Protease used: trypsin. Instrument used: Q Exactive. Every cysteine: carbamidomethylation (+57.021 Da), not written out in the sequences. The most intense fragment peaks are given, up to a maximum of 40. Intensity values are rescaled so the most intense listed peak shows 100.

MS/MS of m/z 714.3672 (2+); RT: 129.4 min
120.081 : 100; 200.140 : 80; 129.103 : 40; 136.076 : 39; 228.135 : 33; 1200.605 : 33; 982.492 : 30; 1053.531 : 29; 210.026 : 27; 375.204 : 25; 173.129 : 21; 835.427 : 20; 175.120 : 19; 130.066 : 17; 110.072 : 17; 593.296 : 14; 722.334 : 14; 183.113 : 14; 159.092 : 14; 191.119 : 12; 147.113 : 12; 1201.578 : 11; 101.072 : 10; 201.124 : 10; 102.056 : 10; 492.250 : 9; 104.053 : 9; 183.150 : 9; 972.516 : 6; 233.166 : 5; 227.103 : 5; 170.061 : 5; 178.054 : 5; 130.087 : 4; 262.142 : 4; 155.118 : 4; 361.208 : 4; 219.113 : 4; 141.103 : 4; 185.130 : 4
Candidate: NLFAFLETMVDK
Posterior probability: 0.99
PTMs: none
Precursor error: +2.2 ppm
Bond coverage: 9 of 11
Precursor neutral mass: 1426.720 Da
Fragment annotation:
m/z 102.056: imm. E
m/z 104.053: imm. M
m/z 120.081: imm. F
m/z 129.103: y1-H2O
m/z 130.087: y1-NH3
m/z 147.113: y1
m/z 191.119: internal-FA-CO
m/z 200.140: a2
m/z 219.113: internal-FA
m/z 228.135: b2
m/z 262.142: y2
m/z 361.208: y3
m/z 375.204: b3
m/z 492.250: y4
m/z 593.296: y5
m/z 722.334: y6
m/z 835.427: b7
m/z 982.492: y8
m/z 1053.531: y9
m/z 1200.605: y10